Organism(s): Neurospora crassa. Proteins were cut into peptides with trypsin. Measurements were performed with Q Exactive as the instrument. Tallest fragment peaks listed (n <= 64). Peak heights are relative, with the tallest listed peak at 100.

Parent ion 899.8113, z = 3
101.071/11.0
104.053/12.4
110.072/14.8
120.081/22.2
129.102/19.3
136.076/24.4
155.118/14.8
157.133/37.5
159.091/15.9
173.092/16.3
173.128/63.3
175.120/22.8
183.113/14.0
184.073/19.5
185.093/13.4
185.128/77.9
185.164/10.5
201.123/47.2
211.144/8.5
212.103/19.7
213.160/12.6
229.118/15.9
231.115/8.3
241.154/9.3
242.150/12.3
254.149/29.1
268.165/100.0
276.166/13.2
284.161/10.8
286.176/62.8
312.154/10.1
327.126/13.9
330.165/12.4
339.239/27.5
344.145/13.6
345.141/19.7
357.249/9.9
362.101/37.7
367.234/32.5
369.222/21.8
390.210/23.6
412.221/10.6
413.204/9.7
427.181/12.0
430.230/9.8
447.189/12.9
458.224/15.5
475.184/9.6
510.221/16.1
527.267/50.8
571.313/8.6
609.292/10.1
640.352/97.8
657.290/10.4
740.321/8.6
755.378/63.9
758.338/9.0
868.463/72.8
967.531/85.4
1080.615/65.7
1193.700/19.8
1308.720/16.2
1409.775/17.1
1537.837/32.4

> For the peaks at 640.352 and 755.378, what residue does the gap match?
It works out to 115.026, which fits aspartate (D) (residue mass 115.027).

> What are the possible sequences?
IATVMDDLTTVGATDIIVLDIHNTR
Estimated probability: 99%

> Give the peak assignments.
immonium M at 104.053, immonium H at 110.072, a2 at 157.133, internal AT at 173.092, internal TV-CO at 173.128, y1 at 175.120, internal TV-H2O at 183.113, b2 at 185.128, internal IV-CO at 185.164, internal TV at 201.123, internal IV at 213.160, internal DL at 229.118, internal VM at 231.115, b3-H2O at 268.165, y2 at 276.166, b3 at 286.176, internal DLT-H2O at 312.154, internal DLT at 330.165, internal DDL at 344.145, internal GATD at 345.141, internal MDD at 362.101, b4-H2O at 367.234, y3 at 390.210, internal TVMD at 447.189, internal MDDL at 475.184, y4 at 527.267, y5 at 640.352, y6 at 755.378, y7 at 868.463, y8 at 967.531, y9 at 1080.615, y10 at 1193.700, y11 at 1308.720, y12 at 1409.775, y14 at 1537.837

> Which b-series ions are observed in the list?
b2 and b3.

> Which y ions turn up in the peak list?
y1, y2, y3, y4, y5, y6, y7, y8, y9, y10, y11, y12 and y14.

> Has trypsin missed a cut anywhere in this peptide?
None present.